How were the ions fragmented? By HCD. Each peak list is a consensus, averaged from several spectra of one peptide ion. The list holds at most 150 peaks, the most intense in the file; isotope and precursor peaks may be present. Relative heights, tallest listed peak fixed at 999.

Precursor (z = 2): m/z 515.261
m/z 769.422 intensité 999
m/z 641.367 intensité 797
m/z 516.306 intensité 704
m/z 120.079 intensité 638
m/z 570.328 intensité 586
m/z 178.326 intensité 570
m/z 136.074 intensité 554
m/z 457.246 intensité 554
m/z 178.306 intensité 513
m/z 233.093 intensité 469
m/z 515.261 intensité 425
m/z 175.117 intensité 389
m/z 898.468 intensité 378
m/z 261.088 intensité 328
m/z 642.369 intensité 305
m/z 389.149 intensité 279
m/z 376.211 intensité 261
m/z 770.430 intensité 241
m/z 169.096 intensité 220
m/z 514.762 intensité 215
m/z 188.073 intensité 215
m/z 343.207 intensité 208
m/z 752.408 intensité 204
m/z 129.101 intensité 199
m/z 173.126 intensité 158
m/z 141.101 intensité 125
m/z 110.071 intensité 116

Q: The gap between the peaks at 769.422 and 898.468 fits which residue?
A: Observed difference: 129.046. Matching residue: glutamate (E). Residue mass: 129.043.

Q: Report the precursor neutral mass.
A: 1028.507 Da [(m/z − 1.00728) × 2].

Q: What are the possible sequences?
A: {"MEQAINAPR": "very strong"}

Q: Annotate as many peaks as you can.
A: 175.117 y1+ | 343.207 y3+ | 457.246 y4+ | 570.328 y5+ | 641.367 y6+ | 769.422 y7+ | 898.468 y8+ | 261.088 b2+ | 389.149 b3+ | 752.408 y7-NH3+ | 233.093 a2+ | 515.261 precursor++ | 141.101 int. AP-CO | 169.096 int. AP | 642.369 y6+ 13C | 770.430 y7+ 13C

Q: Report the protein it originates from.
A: Polyribonucleotide nucleotidyltransferase (pnp, P05055), residues 537 to 545.